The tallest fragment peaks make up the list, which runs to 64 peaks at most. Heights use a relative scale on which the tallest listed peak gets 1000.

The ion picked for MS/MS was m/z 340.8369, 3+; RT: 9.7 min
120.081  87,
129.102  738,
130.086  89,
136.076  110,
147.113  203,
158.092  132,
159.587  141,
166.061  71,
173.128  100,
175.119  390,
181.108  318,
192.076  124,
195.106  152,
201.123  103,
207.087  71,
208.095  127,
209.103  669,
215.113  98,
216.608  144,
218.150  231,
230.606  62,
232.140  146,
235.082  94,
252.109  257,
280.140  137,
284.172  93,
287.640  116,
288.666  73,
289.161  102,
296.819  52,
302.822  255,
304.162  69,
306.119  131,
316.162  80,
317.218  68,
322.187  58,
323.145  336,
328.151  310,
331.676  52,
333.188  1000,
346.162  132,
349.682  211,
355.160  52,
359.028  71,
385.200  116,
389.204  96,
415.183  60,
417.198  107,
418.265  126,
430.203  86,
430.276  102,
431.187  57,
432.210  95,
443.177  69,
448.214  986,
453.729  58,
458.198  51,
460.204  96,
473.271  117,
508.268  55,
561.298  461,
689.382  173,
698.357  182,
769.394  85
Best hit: [Carbamyl]-AHAHLDTGR, 99%
Mods: carbamylation on the N-terminus; Calculated monoisotopic mass: 1019.4897 Da; Mass error: -0.8 ppm; Organism: Homo sapiens; Measured neutral mass: 1019.489 Da; Residues the ladder does not order: none
Peak annotations:
- y_3, 333.188
- y_4, 448.214
- int HA, 209.103
- y_5, 561.298
- y_1, 175.119
- b_3, 323.145
- int HA-CO, 181.108
- b_2, 252.109
- y_8^3, 302.822
- y_6^2, 349.682
- y_6, 698.357
- y_2, 232.140
- y_1-NH3, 158.092
- int HAH, 346.162
- y_7^2, 385.200
- y_2-NH3, 215.113
- b_4, 460.204
- a_4, 432.210
- y_4-H2O, 430.203
- y_7, 769.394
- y_3-NH3, 316.162
- b_4^2, 230.606
- int AHL, 322.187
- y_8^2, 453.729
- y_4-NH3, 431.187

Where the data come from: The specimen is from Homo sapiens. Sample conditions: clinical group: histologically normal; time: adult; material: natural killer cells; extract: basic reversed-phase peptide fractionation; method: basic reversed-phase fractionation, LTQ Orbitrap Elite; fraction: 15. Digestion protease: trypsin. Spectra were acquired by HCD fragmentation.